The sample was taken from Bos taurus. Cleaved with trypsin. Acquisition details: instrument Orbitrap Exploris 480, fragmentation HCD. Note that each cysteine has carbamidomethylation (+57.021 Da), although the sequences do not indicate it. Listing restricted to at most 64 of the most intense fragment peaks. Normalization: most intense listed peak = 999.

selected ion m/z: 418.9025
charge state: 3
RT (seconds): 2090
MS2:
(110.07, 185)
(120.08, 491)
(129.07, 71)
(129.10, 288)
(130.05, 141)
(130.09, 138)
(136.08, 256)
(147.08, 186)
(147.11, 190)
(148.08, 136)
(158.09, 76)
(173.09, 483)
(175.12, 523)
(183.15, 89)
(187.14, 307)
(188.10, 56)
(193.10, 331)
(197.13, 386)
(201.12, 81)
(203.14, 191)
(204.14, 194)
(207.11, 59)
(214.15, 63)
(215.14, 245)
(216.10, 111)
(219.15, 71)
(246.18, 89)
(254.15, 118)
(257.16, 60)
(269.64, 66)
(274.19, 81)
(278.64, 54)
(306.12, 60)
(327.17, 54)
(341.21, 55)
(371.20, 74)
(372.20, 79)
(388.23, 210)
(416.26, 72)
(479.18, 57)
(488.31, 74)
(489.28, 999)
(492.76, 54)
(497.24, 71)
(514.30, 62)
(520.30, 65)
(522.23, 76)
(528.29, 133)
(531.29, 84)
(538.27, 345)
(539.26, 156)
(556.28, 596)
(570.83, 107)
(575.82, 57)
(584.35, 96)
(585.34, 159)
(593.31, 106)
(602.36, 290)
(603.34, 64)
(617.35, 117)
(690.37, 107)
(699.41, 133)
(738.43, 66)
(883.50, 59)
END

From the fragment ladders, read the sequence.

The precursor ion at m/z 418.9025 carries charge 3+, so its neutral mass is 1253.686 Da.

The y series goes from the C-terminus, and its starting value is water plus a proton (19.018):
y1 175.12: +156.10 = R
y2 274.19: +99.07 = V
y3 388.23: +114.04 = N
y4 489.28: +101.05 = T
y5 602.36: +113.08 = L/I
y6 699.41: +97.05 = P
y8 883.50: +184.09 = a gap, perhaps P + S
The last y ion falls 371.19 short of MH+, which corresponds to a gap (residues unknown)

b ladder, starting at 1.007 for a proton, read from the N-terminus:
b2 216.10: +215.09 = a gap, perhaps N + T, or Q + S
b3 372.20: +156.10 = R
b5 556.28: +184.08 = a gap, perhaps P + S

Putting the steps together: [215.09]R[184.08]PLTNVR. This is not a full sequence. L stands for leucine or isoleucine, which have the same mass.

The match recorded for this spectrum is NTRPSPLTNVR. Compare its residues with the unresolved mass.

NT accounts for the 215.09 gap (calc. 215.091).
PS accounts for the 184.08 gap (calc. 184.085).
Total: 1253.684 Da calculated, 1253.686 Da from the precursor.

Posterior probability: 99%
Peaks accounted for: {"y1-NH3": 158.09, "y1": 175.12, "int(LT-CO)": 187.14, "a2": 188.10, "int(LT-H2O)": 197.13, "int(LT)": 215.14, "b2": 216.10, "y2-NH3": 257.16, "b5-H2O²⁺": 269.64, "y2": 274.19, "b5²⁺": 278.64, "b6²⁺": 327.17, "y6-H2O²⁺": 341.21, "y3-NH3": 371.20, "b3": 372.20, "y3": 388.23, "y4": 489.28, "y9²⁺": 520.30, "a5": 528.29, "b5-H2O": 538.27, "b5-NH3": 539.26, "b5": 556.28, "y10²⁺": 570.83, "y5-H2O": 584.35, "y5-NH3": 585.34, "y5": 602.36, "y6": 699.41, "y8": 883.50}